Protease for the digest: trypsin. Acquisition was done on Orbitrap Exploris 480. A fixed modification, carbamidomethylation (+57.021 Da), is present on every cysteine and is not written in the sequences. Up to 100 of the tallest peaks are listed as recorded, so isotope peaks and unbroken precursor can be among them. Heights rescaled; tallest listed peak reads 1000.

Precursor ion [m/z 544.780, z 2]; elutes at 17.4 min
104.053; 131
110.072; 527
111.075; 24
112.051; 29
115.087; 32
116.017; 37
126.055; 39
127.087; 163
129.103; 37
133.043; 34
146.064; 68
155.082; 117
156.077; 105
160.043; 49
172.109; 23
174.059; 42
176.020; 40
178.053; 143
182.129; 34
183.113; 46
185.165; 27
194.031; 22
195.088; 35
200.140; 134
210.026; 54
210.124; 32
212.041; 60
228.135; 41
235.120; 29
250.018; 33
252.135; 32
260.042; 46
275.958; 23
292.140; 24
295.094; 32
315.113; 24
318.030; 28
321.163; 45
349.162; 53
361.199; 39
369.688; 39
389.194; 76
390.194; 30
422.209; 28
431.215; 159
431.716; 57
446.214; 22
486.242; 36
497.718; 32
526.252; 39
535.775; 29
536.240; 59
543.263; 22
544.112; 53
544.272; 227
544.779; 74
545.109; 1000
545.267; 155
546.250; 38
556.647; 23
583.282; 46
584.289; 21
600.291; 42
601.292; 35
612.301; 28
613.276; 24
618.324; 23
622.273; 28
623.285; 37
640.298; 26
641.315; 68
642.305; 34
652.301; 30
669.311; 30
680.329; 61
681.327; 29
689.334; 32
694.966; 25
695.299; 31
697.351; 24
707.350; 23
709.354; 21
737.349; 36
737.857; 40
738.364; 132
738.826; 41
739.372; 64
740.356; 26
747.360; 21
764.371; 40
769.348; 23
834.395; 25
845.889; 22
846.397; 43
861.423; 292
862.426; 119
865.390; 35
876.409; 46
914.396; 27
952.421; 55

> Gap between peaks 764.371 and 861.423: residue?
Taking the difference yields 97.052, in agreement with proline (P), residue mass 97.053.

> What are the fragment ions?
200.140 is a2; 210.124 is b2-H2O; 228.135 is b2; 422.209 is y8-H2O^2; 431.215 is y8^2; 431.716 is y8^2 iso1; 535.775 is prec-H2O^2; 544.779 is prec^2; 583.282 is b6; 584.289 is b6 iso1; 689.334 is y6-H2O; 707.350 is y6; 764.371 is y7; 861.423 is y8; 862.426 is y8 iso1

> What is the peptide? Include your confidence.
QVPGSNPARY
P(correct): 0.99

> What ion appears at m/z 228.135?
Peak at m/z 228.135, assigned b2: the first 2 residues (QV), charge 1+.

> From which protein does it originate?
Melanoma-associated antigen 4 (MAGEA4, P43358), residues 261 to 270.

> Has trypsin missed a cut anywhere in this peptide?
Number missed: 1, directly after R9.

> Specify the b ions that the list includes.
b2 and b6.